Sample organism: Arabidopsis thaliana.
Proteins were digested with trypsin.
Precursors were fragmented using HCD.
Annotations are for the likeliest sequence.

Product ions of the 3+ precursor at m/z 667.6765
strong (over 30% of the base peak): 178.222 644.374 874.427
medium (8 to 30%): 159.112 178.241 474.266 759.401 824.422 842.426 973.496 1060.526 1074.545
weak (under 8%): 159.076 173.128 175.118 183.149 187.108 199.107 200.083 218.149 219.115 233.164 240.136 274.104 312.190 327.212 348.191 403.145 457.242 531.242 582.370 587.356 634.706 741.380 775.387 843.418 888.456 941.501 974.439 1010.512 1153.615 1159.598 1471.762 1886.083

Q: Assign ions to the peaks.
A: 474.266 (y4); 587.356 (y5); 644.374 (y6); 759.401 (y7); 874.427 (y8); 973.496 (y9); 1060.526 (y10); 1159.598 (y11); 159.076 (b2); 274.104 (b3); 403.145 (b4); 531.242 (b5); 741.380 (b7); 842.426 (b8); 941.501 (b9); 457.242 (y4-NH3); 824.422 (b8-H2O); 1010.512 (b10-H2O); 159.112 (VS-CO internal); 187.108 (VS internal); 199.107 (PT internal); 312.190 (PIT internal); 327.212 (GIR internal)

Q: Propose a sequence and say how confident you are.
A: TGDEKPITVSVDDGIRPTT
Certainty: high

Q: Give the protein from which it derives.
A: 3-ketoacyl-CoA thiolase 2, peroxisomal (PED1, Q56WD9), residues 250 to 268.

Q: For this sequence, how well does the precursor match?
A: Calculated m/z: 667.6760; error: +0.7 ppm.

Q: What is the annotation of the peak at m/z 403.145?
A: That peak, m/z 403.145, is b4: the first 4 residues (TGDE), charge 1+.